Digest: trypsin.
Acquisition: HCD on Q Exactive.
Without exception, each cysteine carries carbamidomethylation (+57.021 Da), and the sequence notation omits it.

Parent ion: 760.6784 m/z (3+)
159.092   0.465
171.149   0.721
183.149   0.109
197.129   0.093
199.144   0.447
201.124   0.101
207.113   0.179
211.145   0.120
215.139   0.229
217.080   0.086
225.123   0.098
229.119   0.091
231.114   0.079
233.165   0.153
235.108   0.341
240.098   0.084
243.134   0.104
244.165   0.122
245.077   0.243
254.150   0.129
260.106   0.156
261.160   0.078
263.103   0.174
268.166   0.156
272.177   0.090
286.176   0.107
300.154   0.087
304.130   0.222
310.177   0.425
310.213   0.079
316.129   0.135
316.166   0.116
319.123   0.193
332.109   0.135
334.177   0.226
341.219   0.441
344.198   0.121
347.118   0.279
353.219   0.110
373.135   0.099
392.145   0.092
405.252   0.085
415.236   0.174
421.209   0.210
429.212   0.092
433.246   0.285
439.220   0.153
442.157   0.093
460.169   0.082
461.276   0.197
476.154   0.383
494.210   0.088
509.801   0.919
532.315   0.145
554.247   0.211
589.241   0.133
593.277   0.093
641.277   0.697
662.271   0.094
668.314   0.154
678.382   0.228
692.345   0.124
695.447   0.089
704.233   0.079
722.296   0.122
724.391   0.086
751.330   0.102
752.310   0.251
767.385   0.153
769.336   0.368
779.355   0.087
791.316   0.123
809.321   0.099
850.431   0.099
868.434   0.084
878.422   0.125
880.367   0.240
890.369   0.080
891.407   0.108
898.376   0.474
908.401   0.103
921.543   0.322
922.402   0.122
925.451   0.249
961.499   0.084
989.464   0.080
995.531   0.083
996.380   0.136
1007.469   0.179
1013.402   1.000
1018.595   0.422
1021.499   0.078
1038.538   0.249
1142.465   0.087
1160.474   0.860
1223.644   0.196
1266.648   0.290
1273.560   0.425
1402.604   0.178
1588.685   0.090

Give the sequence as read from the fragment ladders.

A precursor at m/z 760.6784 with charge 3+ means a neutral mass of 2279.013 Da.

y ions, from the C-terminus, starting at water plus a proton (19.018):
y2 310.177: +291.159 = a gap that could be K + Y
y3 439.220: +129.043 = E
y4 554.247: +115.027 = D
y5 641.277: +87.030 = S
y6 769.336: +128.059 = Q
y7 898.376: +129.040 = E
y8 1013.402: +115.026 = D
y9 1160.474: +147.072 = F
y10 1273.560: +113.086 = L/I
y11 1402.604: +129.044 = E
y12 1588.685: +186.081 = W
Taking the last y ion from MH+ leaves 691.34 = a stretch of undetermined residues

Series: b; read from: N-terminus; start: a proton (1.007):
b2 199.144: +198.137 = possibly V + V
b3 286.176: +87.032 = S
b4 433.246: +147.070 = F
b5 532.315: +99.069 = V
b6 692.345: +160.030 = C(+57.02)
b7 878.422: +186.077 = W
b8 1007.469: +129.047 = E

Partial sequence: <gap 198.137>SFVCWELFDEQSDE<gap 291.159>. Read L as L or I.

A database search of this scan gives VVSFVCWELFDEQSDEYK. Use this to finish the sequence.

The gap of 198.137 is VV, calculated 198.137.
The gap of 291.159 is YK, calculated 291.158.
Whole peptide: calculated 2279.009 Da, measured 2279.013.

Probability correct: 0.99
Peaks accounted for: 310.177 -> y2 +YK; 439.220 -> y3 +E; 554.247 -> y4 +D; 641.277 -> y5 +S; 769.336 -> y6 +Q; 898.376 -> y7 +E; 1013.402 -> y8 +D; 1160.474 -> y9 +F; 1273.560 -> y10 +L; 1402.604 -> y11 +E; 1588.685 -> y12 +W; 199.144 -> b2 +VV; 286.176 -> b3 +S; 433.246 -> b4 +F; 532.315 -> b5 +V; 692.345 -> b6 +C; 878.422 -> b7 +W; 1007.469 -> b8 +E; 421.209 -> y3-H2O; 751.330 -> y6-H2O; 752.310 -> y6-NH3; 880.367 -> y7-H2O; 996.380 -> y8-NH3; 1142.465 -> y9-H2O; 268.166 -> b3-H2O; 415.236 -> b4-H2O; 989.464 -> b8-H2O; 171.149 -> a2; 405.252 -> a4; 850.431 -> a7; 207.113 -> internal SF-CO; 215.139 -> internal EL-CO; 217.080 -> internal DE-CO; 225.123 -> internal EL-H2O; 233.165 -> internal LF-CO; 235.108 -> internal SF; 243.134 -> internal EL; 245.077 -> internal DE; 260.106 -> internal VC; 261.160 -> internal LF; 263.103 -> internal FD; 316.129 -> internal WE; 316.166 -> internal VSF-H2O; 319.123 -> internal CW-CO; 332.109 -> internal SDE; 334.177 -> internal VSF; 347.118 -> internal CW; 373.135 -> internal DEQ; 392.145 -> internal FDE; 429.212 -> internal WEL; 460.169 -> internal DEQS; 494.210 -> internal SFVC; 589.241 -> internal CWEL; 159.092 -> immonium W